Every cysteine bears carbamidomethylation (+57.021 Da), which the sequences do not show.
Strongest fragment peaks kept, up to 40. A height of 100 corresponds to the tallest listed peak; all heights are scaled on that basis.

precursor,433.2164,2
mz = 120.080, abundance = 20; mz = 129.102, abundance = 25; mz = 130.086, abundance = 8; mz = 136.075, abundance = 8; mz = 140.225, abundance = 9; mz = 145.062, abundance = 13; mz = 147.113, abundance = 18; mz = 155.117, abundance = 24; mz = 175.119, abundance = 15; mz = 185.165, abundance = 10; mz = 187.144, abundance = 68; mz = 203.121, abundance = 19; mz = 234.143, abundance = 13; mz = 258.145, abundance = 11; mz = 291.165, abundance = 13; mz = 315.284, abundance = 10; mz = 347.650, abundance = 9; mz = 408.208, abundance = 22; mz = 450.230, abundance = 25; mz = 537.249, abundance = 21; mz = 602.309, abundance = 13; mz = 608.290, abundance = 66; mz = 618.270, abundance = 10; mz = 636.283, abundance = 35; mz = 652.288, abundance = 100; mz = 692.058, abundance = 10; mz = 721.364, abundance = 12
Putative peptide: SGLAESSSK (confident)
Modified residues: none | Formula: C34H60N10O16 | Theoretical neutral mass: 864.4189 Da | Matched intensity: 34% | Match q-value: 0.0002 | Precursor neutral mass: 864.418 Da | Order not fixed by the main ion series: S1-G2
Annotation: {"129.102": "y1-H2O+", "130.086": "y1-NH3+", "145.062": "b2+", "147.113": "y1+", "234.143": "y2+", "258.145": "b3+", "408.208": "y4+", "537.249": "y5+", "608.290": "y6+", "721.364": "y7+"}

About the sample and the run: Source species: Homo sapiens. The study asks how the antiviral protein viperin affects cholesterol biosynthesis and which proteins it binds. FLAG-tagged viperin or empty vector was expressed in HEK293T cells, and anti-FLAG immunoprecipitates were analysed by label-free proteomics in triplicate to define the viperin interactome. The sample: strain: HEK293T; material: cells; genotype: 3x-FLAG empty vector; treatment: anti-FLAG pull-down; extract: anti-FLAG immunoprecipitation. Peptides were generated by digestion with trypsin. MS/MS on Orbitrap Fusion, fragmentation by HCD.